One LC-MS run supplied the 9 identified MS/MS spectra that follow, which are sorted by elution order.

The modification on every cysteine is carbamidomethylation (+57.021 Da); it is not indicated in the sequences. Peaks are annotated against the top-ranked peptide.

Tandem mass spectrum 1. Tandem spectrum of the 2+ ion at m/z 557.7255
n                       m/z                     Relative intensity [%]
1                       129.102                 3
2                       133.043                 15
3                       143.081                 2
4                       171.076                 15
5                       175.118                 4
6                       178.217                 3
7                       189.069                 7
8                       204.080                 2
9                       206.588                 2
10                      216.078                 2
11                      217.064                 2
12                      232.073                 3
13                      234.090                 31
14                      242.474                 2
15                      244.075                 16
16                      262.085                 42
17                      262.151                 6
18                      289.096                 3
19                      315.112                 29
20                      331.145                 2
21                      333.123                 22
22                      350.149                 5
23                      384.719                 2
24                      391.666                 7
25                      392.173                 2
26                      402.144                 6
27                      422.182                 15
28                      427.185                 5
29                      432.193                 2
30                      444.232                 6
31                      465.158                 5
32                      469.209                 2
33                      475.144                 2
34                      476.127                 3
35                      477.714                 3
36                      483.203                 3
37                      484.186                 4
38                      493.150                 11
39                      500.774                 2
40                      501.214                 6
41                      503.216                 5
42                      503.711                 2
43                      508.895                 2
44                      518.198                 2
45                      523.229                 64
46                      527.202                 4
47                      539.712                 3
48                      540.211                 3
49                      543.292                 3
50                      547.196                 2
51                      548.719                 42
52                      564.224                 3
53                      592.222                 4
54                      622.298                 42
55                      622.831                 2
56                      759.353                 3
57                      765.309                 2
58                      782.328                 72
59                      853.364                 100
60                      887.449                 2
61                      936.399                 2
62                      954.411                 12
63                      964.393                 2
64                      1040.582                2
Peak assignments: 175.12: y1 +R; 262.15: y2 +S; 422.18: y3 +C; 523.23: y4 +T; 622.30: y5 +V; 782.33: y6 +C; 391.67: y6(2+); 853.36: y7 +A; 427.19: y7(2+); 954.41: y8 +T; 477.71: y8(2+); 262.09: b2 +CT; 333.12: b3 +A; 493.15: b4 +C; 592.22: b5 +V; 765.31: y6-17; 936.40: y8-18; 244.08: b2-18; 315.11: b3-18; 475.14: b4-18; 133.04: a1; 234.09: a2; 465.16: a4; 564.22: a5; 548.72: p-18(2+); 204.08: AC-28 internal; 232.07: AC internal; 331.15: ACV internal; 432.19: TACV internal
Hits:
- CTACVTCSR (99%)
Bond coverage: 8 of 8 | Order not shown by the fragments: none

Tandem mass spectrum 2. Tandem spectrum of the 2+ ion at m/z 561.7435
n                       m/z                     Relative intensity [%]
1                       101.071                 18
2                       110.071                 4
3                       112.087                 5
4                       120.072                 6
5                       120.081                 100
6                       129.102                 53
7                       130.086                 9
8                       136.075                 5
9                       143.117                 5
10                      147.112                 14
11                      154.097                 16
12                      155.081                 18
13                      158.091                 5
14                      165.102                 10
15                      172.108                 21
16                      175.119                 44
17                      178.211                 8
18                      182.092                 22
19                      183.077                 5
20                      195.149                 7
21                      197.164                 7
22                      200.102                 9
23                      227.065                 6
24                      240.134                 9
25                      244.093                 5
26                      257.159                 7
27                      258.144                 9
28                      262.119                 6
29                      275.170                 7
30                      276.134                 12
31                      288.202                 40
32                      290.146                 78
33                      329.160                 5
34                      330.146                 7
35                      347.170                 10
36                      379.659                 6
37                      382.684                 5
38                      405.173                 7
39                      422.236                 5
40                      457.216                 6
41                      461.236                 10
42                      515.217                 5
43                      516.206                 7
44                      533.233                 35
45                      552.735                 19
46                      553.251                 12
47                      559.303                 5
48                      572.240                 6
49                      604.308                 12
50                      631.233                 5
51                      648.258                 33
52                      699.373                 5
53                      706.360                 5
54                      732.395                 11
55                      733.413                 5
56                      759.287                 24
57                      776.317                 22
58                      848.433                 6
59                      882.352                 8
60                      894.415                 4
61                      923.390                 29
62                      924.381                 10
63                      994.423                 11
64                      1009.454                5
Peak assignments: 175.12: y1 +R; 290.15: y2 +D; 405.17: y3 +D; 533.23: y4 +Q; 648.26: y5 +D; 776.32: y6 +Q; 923.39: y7 +F; 994.42: y8 +A; 200.10: b2 +QA; 347.17: b3 +F; 158.09: y1-17; 515.22: y4-18; 516.21: y4-17; 631.23: y5-17; 759.29: y6-17; 379.66: y6-18(2+); 182.09: b2-18; 183.08: b2-17; 329.16: b3-18; 330.15: b3-17; 457.22: b4-18; 572.24: b5-18; 101.07: a1; 172.11: a2; 552.74: p-18(2+); 244.09: QD internal; 276.13: FQ internal; 112.09: immonium R-17; 120.08: immonium F
Hits:
- QAFQDQDDR (99%)
Bond coverage: 8 of 8 | Order not shown by the fragments: none

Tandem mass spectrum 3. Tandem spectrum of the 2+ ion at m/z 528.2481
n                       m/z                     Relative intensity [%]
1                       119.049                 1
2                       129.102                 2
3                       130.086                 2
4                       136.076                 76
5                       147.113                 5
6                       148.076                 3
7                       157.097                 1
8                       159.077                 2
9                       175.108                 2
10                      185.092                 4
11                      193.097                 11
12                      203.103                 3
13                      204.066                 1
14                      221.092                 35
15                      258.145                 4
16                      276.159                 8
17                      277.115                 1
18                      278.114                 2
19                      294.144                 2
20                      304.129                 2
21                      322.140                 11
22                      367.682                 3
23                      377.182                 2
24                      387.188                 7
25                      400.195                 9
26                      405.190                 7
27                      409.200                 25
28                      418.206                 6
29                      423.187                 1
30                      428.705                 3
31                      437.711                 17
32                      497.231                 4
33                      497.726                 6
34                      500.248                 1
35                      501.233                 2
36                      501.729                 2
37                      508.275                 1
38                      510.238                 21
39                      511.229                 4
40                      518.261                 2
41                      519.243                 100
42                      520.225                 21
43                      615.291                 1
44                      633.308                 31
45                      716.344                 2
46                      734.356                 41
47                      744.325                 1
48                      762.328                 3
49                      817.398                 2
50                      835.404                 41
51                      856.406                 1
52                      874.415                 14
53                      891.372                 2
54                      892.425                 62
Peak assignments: 147.11: y1 +K; 520.23: y4 +DEE; 633.31: y5 +L; 734.36: y6 +T; 367.68: y6(2+); 835.40: y7 +T; 418.21: y7(2+); 892.43: y8 +G; 221.09: b2 +YG; 322.14: b3 +T; 423.19: b4 +T; 129.10: y1-18; 130.09: y1-17; 258.15: y2-18; 387.19: y3-18; 716.34: y6-18; 817.40: y7-18; 409.20: y7-18(2+); 874.42: y8-18; 437.71: y8-18(2+); 304.13: b3-18; 518.26: b5-18; 762.33: b7-18; 891.37: b8-18; 193.10: a2; 294.14: a3; 519.24: p-18(2+); 159.08: GT internal; 175.11: TT-28 internal; 185.09: TT-18 internal; 203.10: TT internal; 136.08: immonium Y
Hits:
- YGTTLDEEK (99%)
Bond coverage: 6 of 8 | Order not shown by the fragments: D6-E8

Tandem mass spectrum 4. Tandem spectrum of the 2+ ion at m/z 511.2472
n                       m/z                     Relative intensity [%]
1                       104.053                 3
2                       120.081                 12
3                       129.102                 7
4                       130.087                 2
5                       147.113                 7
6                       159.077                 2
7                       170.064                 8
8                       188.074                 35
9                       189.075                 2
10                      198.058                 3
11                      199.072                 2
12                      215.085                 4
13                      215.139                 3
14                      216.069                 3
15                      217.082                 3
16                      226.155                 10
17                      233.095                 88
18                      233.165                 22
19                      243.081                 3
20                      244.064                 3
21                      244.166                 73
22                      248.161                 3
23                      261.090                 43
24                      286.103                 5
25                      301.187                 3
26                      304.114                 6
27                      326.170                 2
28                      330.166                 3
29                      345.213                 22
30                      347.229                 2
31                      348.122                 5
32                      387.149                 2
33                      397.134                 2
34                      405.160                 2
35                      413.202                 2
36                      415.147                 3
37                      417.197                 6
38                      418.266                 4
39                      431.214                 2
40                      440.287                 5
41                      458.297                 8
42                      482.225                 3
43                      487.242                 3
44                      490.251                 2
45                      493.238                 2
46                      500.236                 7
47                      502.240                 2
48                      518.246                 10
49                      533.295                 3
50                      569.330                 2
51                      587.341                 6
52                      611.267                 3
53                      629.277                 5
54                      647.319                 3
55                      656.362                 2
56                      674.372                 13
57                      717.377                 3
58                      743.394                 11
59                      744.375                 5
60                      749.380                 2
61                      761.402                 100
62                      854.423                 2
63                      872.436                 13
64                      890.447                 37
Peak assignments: 147.11: y1 +K; 244.17: y2 +P; 345.21: y3 +T; 458.30: y4 +L; 587.34: y5 +E; 674.37: y6 +S; 761.40: y7 +S; 890.45: y8 +E; 261.09: b2 +ME; 348.12: b3 +S; 129.10: y1-18; 130.09: y1-17; 226.16: y2-18; 440.29: y4-18; 569.33: y5-18; 656.36: y6-18; 743.39: y7-18; 744.38: y7-17; 872.44: y8-18; 243.08: b2-18; 233.10: a2; 502.24: p-18(2+); 199.07: ES-18 internal; 215.14: LT internal; 217.08: ES internal; 286.10: ESS-18 internal; 304.11: ESS internal; 330.17: SEL internal; 417.20: SSEL internal; 431.21: SELT internal; 104.05: immonium M
Hits:
- MESSELTPK (99%)
Bond coverage: 8 of 8 | Order not shown by the fragments: none

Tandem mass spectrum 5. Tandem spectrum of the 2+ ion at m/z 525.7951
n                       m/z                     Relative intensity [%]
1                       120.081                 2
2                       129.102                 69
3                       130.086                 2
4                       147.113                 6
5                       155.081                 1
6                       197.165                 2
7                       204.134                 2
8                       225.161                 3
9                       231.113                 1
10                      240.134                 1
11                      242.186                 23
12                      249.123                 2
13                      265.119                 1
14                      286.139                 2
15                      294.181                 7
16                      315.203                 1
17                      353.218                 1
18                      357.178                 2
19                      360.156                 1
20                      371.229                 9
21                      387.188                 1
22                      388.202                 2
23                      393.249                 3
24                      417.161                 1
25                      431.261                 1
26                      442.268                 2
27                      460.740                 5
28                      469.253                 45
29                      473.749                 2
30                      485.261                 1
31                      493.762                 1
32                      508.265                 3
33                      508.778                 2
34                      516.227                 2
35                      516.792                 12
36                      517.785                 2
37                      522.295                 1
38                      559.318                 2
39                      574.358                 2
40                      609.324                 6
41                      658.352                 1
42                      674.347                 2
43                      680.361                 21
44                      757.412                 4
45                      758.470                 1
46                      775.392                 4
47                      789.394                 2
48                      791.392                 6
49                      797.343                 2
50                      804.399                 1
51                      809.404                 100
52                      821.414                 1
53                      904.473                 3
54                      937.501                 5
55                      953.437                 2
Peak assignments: 147.11: y1 +K; 294.18: y2 +F; 393.25: y3 +V; 522.30: y4 +E; 609.32: y5 +S; 680.36: y6 +A; 809.40: y7 +E; 937.50: y8 +K; 469.25: y8(2+); 242.19: b2 +LK; 371.23: b3 +E; 442.27: b4 +A; 757.41: b7 +SEV; 904.47: b8 +F; 129.10: y1-18; 130.09: y1-17; 791.39: y7-18; 460.74: y8-17(2+); 225.16: b2-17; 353.22: b3-18; 516.79: p-18(2+); 387.19: ASEV internal; 417.16: EASE internal; 120.08: immonium F
Hits:
- LKEASEVFK (99%)
Bond coverage: 8 of 8 | Order not shown by the fragments: none

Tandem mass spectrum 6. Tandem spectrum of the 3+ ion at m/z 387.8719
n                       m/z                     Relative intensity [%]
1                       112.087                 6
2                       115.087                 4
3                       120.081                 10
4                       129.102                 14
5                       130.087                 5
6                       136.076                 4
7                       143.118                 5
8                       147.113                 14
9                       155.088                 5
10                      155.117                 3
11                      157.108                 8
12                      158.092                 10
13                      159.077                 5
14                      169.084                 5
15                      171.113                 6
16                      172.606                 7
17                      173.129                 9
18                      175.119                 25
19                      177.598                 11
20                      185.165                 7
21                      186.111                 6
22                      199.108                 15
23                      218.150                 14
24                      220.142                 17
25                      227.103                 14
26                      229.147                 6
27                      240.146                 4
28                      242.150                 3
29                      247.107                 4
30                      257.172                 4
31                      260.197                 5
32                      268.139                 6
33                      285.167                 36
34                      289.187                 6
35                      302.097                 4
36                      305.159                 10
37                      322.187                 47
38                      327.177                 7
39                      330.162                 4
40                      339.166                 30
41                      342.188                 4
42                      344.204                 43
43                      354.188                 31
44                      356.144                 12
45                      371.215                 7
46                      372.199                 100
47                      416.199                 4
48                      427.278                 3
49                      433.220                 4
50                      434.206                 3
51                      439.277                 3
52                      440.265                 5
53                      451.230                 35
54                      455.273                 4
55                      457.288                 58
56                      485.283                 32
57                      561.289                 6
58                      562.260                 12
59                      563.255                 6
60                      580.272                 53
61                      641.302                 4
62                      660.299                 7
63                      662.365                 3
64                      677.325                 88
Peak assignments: 175.12: y1 +R; 322.19: y2 +F; 451.23: y3 +E; 580.27: y4 +E; 677.33: y5 +P; 339.17: y5(2+); 285.17: b2 +RQ; 372.20: b3 +S; 485.28: b4 +I; 157.11: y1-18; 158.09: y1-17; 305.16: y2-17; 433.22: y3-18; 434.21: y3-17; 562.26: y4-18; 660.30: y5-17; 330.16: y5-18(2+); 268.14: b2-17; 354.19: b3-18; 177.60: b3-18(2+); 257.17: a2; 344.20: a3; 457.29: a4; 199.11: PE-28 internal; 227.10: PE internal; 356.14: PEE internal; 112.09: immonium R-17; 120.08: immonium F
Hits:
- RQSIPEEFR (99%)
Bond coverage: 7 of 8 | Order not shown by the fragments: R1-Q2

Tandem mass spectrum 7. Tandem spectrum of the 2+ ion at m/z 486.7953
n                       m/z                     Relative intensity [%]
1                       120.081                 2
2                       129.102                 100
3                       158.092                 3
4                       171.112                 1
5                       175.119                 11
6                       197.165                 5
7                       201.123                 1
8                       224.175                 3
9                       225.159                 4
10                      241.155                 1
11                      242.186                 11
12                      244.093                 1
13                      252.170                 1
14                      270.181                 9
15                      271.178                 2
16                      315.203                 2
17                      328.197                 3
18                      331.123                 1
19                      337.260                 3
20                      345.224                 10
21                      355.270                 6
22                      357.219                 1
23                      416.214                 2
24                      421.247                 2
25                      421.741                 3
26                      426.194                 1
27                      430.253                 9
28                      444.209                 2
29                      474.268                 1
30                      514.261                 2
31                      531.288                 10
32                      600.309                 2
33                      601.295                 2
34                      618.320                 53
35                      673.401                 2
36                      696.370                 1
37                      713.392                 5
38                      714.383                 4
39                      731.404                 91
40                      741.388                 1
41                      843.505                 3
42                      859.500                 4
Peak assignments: 175.12: y1 +R; 345.22: y3 +GL; 474.27: y4 +E; 531.29: y5 +G; 618.32: y6 +S; 731.40: y7 +L; 859.50: y8 +K; 430.25: y8(2+); 242.19: b2 +LK; 355.27: b3 +L; 158.09: y1-17; 271.18: y2-17; 328.20: y3-17; 514.26: y5-17; 600.31: y6-18; 601.30: y6-17; 713.39: y7-18; 714.38: y7-17; 421.25: y8-18(2+); 421.74: y8-17(2+); 224.18: b2-18; 225.16: b2-17; 337.26: b3-18; 171.11: GL internal; 201.12: LS internal; 244.09: GEG internal; 331.12: SGEG internal
Hits:
- LKLSGEGLR (99%)
Bond coverage: 7 of 8 | Order not shown by the fragments: G7-L8

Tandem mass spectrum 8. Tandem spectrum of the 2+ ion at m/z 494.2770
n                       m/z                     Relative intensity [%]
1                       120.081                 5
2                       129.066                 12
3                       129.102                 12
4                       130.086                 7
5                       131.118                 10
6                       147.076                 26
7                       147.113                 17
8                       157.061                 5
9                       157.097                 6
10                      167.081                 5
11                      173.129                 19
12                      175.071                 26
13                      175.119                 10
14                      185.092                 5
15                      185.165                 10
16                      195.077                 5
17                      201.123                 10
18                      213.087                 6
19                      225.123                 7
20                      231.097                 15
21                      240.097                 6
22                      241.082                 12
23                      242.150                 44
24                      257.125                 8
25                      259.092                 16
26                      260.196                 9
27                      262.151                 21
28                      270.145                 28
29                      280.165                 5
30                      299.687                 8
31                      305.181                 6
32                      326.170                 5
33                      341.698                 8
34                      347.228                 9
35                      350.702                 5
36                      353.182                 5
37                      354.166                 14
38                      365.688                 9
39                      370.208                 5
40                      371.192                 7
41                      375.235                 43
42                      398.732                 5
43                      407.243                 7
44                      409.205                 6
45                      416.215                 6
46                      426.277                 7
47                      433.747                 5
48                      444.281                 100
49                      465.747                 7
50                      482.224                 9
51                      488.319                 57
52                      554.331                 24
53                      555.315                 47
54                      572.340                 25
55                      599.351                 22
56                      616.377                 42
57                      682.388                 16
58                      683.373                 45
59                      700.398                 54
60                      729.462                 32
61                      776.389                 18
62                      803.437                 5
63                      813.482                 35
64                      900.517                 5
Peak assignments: 147.11: y1 +K; 260.20: y2 +L; 347.23: y3 +S; 444.28: y4 +P; 572.34: y5 +Q; 700.40: y6 +Q; 350.70: y6(2+); 813.48: y7 +L; 407.24: y7(2+); 900.52: y8 +S; 175.07: b2 +SS; 416.22: b4 +LQ; 129.10: y1-18; 130.09: y1-17; 554.33: y5-18; 555.32: y5-17; 682.39: y6-18; 683.37: y6-17; 341.70: y6-18(2+); 398.73: y7-17(2+); 157.06: b2-18; 270.15: b3-18; 147.08: a2; 157.10: PS-28 internal; 167.08: PS-18 internal; 173.13: SL-28 internal; 185.09: PS internal; 201.12: SL internal; 242.15: LQ internal; 257.13: QQ internal; 370.21: LQQ internal
Hits:
- SSLQQPSLK (99%)
Bond coverage: 8 of 8 | Order not shown by the fragments: none

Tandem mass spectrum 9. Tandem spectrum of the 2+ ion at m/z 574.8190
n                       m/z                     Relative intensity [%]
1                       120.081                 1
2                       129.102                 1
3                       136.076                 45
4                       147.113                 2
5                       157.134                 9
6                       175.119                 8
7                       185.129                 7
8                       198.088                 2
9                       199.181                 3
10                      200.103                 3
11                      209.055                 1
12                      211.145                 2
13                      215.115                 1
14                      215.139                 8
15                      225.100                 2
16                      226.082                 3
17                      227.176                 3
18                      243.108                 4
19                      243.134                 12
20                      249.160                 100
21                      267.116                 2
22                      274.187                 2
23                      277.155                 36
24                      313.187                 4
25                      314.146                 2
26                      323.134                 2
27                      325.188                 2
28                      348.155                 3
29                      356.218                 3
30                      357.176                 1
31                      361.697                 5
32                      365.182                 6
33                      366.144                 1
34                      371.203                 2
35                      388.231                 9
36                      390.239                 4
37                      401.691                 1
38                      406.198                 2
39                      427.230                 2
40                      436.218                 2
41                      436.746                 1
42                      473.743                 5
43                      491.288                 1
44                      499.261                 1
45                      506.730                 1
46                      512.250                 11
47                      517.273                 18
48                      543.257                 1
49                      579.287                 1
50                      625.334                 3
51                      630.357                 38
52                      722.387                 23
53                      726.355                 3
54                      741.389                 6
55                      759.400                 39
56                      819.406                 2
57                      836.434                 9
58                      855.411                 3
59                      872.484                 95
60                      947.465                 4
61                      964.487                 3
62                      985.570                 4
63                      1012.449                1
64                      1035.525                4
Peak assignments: 175.12: y1 +R; 274.19: y2 +V; 388.23: y3 +N; 517.27: y4 +E; 630.36: y5 +I; 759.40: y6 +E; 872.48: y7 +L; 436.75: y7(2+); 985.57: y8 +I; 277.16: b2 +YI; 390.24: b3 +L; 371.20: y3-17; 499.26: y4-18; 741.39: y6-18; 249.16: a2; 199.18: IL-28 internal; 215.14: LE-28 internal; 227.18: IL internal; 243.13: LE internal; 356.22: ILE internal; 357.18: IEN internal; 136.08: immonium Y
Hits:
- YILEIENVR (99%)
Bond coverage: 8 of 8 | Order not shown by the fragments: none

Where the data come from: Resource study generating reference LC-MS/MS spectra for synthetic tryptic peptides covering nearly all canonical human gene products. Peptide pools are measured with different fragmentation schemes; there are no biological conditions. Sample details: run type: standard. Dissociation method: HCD. Source: synthetic peptides.